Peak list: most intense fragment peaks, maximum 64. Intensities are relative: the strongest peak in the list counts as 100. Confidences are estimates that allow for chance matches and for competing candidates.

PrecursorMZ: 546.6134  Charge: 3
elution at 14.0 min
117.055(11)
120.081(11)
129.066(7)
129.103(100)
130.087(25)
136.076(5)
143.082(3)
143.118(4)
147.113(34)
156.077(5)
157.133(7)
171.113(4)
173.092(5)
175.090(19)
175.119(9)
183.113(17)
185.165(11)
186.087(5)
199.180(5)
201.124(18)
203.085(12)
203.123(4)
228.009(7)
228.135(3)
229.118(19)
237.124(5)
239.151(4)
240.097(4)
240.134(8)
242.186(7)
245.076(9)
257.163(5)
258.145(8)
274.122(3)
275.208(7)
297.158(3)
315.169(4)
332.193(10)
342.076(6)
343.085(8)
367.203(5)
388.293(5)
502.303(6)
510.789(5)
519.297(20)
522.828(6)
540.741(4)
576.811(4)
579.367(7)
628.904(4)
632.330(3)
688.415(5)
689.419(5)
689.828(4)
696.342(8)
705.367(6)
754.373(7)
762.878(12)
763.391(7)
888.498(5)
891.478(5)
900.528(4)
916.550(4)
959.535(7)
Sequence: LDEQDHRLEGLGQK
Est. probability: 0.99
Alternative assignments: none
Explained intensity: 50%; From protein: Putative Tol-Pal system protein YbgF (Modular protein) (NITMOv2_3694, A0A0K2GGL8); Location: 279-292
Assigned peaks: y1 at 147.11 | y3 at 332.19 | y5 at 502.30 | y8 at 900.53 | y9²⁺ at 519.30 | y10²⁺ at 576.81 | y12²⁺ at 705.37 | y13²⁺ at 762.88 | b2 at 229.12 | y1-H2O at 129.10 | y1-NH3 at 130.09 | y2-H2O at 257.16 | y2-NH3 at 258.15 | y3-NH3 at 315.17 | y9-NH3²⁺ at 510.79 | y11-NH3²⁺ at 632.33 | y13-NH3²⁺ at 754.37 | a2 at 201.12 | int(GLG) at 228.14

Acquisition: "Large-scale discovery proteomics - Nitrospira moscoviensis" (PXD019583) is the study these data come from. Organism(s): Nitrospira moscoviensis. Experimental condition: strain: M-1; genome: NZ_CP011801.1; material: cells; medium: NOB mineral salts medium with nitrite; setting: membrane bioreactor, steady state; extract: membrane protein fraction (DDM solubilised). Protease: trypsin. MS/MS acquired on Q Exactive.